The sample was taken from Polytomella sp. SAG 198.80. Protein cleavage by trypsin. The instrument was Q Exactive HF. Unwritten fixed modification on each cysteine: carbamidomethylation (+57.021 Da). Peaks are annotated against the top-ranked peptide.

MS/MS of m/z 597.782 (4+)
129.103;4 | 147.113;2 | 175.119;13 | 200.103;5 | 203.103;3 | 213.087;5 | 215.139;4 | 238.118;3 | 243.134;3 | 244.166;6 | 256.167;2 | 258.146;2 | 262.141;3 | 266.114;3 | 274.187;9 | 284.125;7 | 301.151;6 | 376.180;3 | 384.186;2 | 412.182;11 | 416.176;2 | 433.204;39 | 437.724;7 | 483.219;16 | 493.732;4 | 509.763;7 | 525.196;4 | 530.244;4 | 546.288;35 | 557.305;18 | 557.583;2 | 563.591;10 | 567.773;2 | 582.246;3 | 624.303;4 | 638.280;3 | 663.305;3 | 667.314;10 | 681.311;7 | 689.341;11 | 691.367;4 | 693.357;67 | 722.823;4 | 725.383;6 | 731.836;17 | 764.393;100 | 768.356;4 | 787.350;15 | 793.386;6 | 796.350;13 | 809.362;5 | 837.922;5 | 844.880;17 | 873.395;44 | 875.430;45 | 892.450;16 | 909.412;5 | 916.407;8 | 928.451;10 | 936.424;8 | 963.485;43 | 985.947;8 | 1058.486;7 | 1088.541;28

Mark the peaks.
129.103,y1-H2O
147.113,y1
203.103,y3^2
258.146,y2-H2O
266.114,int(GPE-H2O)
284.125,int(GPE)
509.763,y8^2
530.244,b5
563.591,y14^3
663.305,y17^3
667.314,y11^2
722.823,y12-H2O^2
731.836,y12^2
787.350,y13-H2O^2
796.350,y13^2
844.880,y14^2
873.395,y15^2
985.947,y17-NH3^2

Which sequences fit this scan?
ASEIELGPEEAEDERKEAEEK (99%)
Apparently also in the isolation window: ETAQAFIGNDK (2+, m/z 597.29): y2 262.141, y3 376.180, y4 433.204, y5 546.288, y6 693.357, y7 764.393, y8 892.450, y9 963.485